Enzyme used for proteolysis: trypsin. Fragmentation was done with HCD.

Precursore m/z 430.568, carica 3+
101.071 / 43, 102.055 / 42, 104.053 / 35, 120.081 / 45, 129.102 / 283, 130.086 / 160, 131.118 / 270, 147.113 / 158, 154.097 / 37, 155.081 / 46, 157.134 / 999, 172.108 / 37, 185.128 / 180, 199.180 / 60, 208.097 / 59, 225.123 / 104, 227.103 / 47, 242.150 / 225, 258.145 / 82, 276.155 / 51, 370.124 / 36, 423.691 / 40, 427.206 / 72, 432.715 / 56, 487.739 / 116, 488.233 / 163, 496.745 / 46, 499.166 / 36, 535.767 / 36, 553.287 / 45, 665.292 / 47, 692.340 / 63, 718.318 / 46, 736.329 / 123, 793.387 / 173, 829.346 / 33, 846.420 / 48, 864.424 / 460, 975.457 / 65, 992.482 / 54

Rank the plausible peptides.
AILQATMREEK, near certain

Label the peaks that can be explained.
101.071 -> immonium Q, 102.055 -> immonium E, 104.053 -> immonium M, 129.102 -> y_1-H2O+, 130.086 -> y_1-NH3+, 147.113 -> y_1+, 157.134 -> a_2+, 185.128 -> b_2+, 242.150 -> int. LQ, 258.145 -> y_2-H2O+, 276.155 -> y_2+, 432.715 -> y_7++, 487.739 -> y_8-H2O++, 488.233 -> y_8-NH3++, 496.745 -> y_8++, 553.287 -> y_9++, 692.340 -> y_5+, 793.387 -> y_6+, 846.420 -> y_7-H2O+, 864.424 -> y_7+, 975.457 -> y_8-NH3+, 992.482 -> y_8+

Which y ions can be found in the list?
y1, y2, y5, y6, y7, y8 and y9.

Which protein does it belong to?
Aminoacyl tRNA synthase complex-interacting multifunctional protein 1 (Aimp1, P31230), residues 36 to 46.

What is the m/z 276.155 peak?
The peak at m/z 276.155 comes from y_2+, that is, the last 2 residues (EK), charge 1+.